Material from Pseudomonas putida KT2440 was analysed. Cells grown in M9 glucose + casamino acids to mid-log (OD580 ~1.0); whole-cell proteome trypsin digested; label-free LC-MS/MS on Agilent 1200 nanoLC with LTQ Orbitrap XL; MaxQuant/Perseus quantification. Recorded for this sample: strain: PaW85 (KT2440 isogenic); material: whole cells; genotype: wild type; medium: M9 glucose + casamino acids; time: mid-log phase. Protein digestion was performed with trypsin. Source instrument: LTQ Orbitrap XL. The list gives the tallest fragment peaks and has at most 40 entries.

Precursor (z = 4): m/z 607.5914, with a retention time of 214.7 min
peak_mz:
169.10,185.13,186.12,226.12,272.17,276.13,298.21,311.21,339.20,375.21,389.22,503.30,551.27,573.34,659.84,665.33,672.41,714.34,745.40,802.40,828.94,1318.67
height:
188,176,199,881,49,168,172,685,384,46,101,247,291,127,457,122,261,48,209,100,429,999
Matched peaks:
* 503.30 = y4
* 745.40 = y6 +NQ
* 1318.67 = y11
* 659.84 = y11^2+
* 828.94 = y15^2+
* 185.13 = b2 +AL
* 298.21 = b3 +L
* 573.34 = b5 +FQ
* 672.41 = b6 +V
* 389.22 = y3-17
* 169.10 = int. PA
* 226.12 = int. QP
* 276.13 = int. FQ
* 339.20 = int. PAGL
Suggested sequence: ALLFQVVPAGLPYDVVNQPMKK
Match confidence: probable
Lower-ranked matches: none
Modified residues: none; Molecular formula: C114H183N27O29S; Precursor mass error: -1.3 ppm; Share of listed intensity explained: 76%; Organism: Pseudomonas putida; Neutral mass: 2426.336 Da; Residues the ladder does not order: A1-L2, F4-Q5, P8-L11, P12-V16, N17-Q18, P19-K22